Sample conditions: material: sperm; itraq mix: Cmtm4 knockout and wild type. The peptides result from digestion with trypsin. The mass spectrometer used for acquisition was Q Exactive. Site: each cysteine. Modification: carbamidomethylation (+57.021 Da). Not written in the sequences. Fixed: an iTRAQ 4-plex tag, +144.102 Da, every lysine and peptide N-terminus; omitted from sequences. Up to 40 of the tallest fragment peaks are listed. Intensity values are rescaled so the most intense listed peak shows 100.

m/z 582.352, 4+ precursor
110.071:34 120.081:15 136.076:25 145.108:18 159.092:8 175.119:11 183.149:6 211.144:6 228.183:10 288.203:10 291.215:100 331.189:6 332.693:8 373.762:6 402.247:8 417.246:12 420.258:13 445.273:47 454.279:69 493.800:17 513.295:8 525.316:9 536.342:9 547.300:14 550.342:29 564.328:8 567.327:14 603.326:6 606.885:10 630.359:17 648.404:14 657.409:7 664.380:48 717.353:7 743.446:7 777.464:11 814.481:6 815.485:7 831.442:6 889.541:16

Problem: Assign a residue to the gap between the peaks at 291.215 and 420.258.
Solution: Gap: 129.043 | Match: glutamate (E) | Residue mass: 129.043

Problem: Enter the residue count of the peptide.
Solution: The peptide is 16 residues long.

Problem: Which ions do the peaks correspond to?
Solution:
- 291.215: y1 +K
- 420.258: y2 +E
- 567.327: y3 +F
- 664.380: y4 +P
- 332.693: y4++
- 777.464: y5 +L
- 417.246: y13++++
- 889.541: b5
- 445.273: b5++
- 493.800: b6++ +P
- 550.342: b7++ +L
- 606.885: b8++ +I
- 657.409: b9++ +T
- 402.247: y2-H2O
- 648.404: b9-H2O++
- 183.149: int PL-CO
- 211.144: int PL
- 110.071: immonium H
- 120.081: immonium F
- 145.108: intact tag

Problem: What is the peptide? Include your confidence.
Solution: KFPLDPLITHVLPFEK
Est. probability: 0.99